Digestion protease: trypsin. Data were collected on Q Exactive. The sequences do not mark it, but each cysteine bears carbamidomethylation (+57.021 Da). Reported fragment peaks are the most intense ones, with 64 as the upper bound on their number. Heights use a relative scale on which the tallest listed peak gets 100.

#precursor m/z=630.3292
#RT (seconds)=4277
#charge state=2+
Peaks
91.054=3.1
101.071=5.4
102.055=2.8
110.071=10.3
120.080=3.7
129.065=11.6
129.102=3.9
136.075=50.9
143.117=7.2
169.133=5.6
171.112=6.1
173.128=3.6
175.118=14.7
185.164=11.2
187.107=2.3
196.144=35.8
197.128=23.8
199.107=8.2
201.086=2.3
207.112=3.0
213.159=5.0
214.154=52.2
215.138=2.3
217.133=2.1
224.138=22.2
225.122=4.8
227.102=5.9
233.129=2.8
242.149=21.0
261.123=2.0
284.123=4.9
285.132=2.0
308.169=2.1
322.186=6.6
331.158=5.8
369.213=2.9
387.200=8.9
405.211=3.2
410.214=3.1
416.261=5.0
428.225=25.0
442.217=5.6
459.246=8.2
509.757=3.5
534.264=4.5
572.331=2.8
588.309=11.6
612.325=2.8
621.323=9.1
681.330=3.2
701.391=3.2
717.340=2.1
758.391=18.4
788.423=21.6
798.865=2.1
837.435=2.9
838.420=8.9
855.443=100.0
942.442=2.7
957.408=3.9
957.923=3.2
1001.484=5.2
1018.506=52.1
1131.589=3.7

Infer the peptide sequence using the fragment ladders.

Precursor record: m/z 630.3292 | charge 2+ | neutral mass 1258.644 Da.

y series, C-terminal end first, starting from the mass of water plus a proton (19.018):
y1 175.118: +156.100 = R
y2 322.186: +147.068 = F
y3 459.246: +137.060 = H
y4 572.331: +113.085 = L/I
y ion 758.391: +186.060 = a gap that may be W, or A + D, or E + G (this step gives no order)
y ion 855.443: +97.052 = P
y ion 1018.506: +163.063 = Y
y ion 1131.589: +113.083 = L/I
What remains between the final y ion and the whole peptide (MH+)? 128.06 = Q

b series | from N-terminus | start H+ (1.007):
b2 242.149: +241.142 = a gap that may be L/I + Q (this step gives no order)
b3 405.211: +163.062 = Y

What the steps support is QLYP<gap 186.060>LHFR; they leave the rest open. Mass does not tell L from I, so L stands for either.

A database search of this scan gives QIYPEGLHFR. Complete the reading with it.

186.060 = EG (calculated 186.064)
Total: 1258.646 Da calculated, 1258.644 Da from the precursor.

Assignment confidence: confident, 99%
Marked peaks: y7 at 855.443, a2 at 214.154, y8 at 1018.506, Imm-Y at 136.075, y7++ at 428.225, b2-H2O at 224.138, b2 at 242.149, y6 at 758.391, y1 at 175.118, Imm-H at 110.071, precursor-H2O++ at 621.323, y7-NH3 at 838.420, b3-H2O at 387.200, y3 at 459.246, internal PE-CO at 199.107, internal GL-CO at 143.117, y2 at 322.186, internal GL at 171.112, internal PE at 227.102, y3-NH3 at 442.217, a1 at 101.071, y8-NH3 at 1001.484, internal PEG at 284.123, b2-NH3 at 225.122, b9-H2O++ at 534.264, Imm-F at 120.080, y9 at 1131.589, y8++ at 509.757, b3 at 405.211, internal PEGLHF at 681.330, y7-H2O at 837.435, Imm-E at 102.055, y5-NH3 at 612.325, y4 at 572.331, internal YP-CO at 233.129, internal GLH at 308.169, internal YP at 261.123, internal HF at 285.132